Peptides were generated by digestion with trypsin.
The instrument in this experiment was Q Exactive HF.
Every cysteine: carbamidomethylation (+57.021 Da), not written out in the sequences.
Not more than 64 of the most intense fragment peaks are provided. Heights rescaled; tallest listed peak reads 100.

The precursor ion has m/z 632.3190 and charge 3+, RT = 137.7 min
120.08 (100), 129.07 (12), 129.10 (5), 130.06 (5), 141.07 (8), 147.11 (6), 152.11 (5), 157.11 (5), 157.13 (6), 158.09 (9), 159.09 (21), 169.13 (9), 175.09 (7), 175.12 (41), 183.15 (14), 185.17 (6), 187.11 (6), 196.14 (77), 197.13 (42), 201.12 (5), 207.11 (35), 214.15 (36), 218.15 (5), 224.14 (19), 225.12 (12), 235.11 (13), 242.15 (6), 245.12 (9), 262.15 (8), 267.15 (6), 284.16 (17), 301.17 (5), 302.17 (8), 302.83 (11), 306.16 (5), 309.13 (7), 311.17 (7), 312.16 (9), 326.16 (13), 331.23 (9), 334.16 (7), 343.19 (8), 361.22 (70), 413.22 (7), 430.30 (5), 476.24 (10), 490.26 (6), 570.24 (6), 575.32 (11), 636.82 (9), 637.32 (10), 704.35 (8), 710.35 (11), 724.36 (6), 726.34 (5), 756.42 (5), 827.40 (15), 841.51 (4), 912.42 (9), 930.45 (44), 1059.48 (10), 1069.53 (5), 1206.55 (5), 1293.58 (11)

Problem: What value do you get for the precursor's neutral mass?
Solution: 1893.935 Da, the result of (m/z minus 1.00728) times 3.

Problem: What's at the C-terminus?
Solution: Arginine, symbol R.

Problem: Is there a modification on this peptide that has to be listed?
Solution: No, none.

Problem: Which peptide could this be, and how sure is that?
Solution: QLSFFWRPEEVDVSR (very high)

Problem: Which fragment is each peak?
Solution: 175.12: y1 | 262.15: y2 | 361.22: y3 | 575.32: y5 | 704.35: y6 | 930.45: y8 | 636.82: y10^2 | 827.40: y13^2 | 242.15: b2 | 710.35: b11^2 | 157.11: y1-H2O | 158.09: y1-NH3 | 245.12: y2-NH3 | 1069.53: y9-NH3 | 224.14: b2-H2O | 225.12: b2-NH3 | 311.17: b3-H2O | 312.16: b3-NH3 | 214.15: a2 | 187.11: int VS | 201.12: int LS | 207.11: int SF-CO | 235.11: int SF | 306.16: int FW-CO | 334.16: int FW | 343.19: int WR | 490.26: int FWR | 570.24: int PEEVD | 637.32: int FFWR | 120.08: immonium F | 159.09: immonium W

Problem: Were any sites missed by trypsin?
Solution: Count: 0.

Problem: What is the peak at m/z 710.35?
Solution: m/z 710.35 is identified as b11^2, representing the first 11 residues (QLSFFWRPEEV), charge 2+.

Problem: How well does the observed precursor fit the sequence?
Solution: The calculated m/z equals 632.3197; accordingly, the error equals -1.1 ppm.

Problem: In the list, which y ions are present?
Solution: y1, y2, y3, y5, y6, y8, y10 and y13.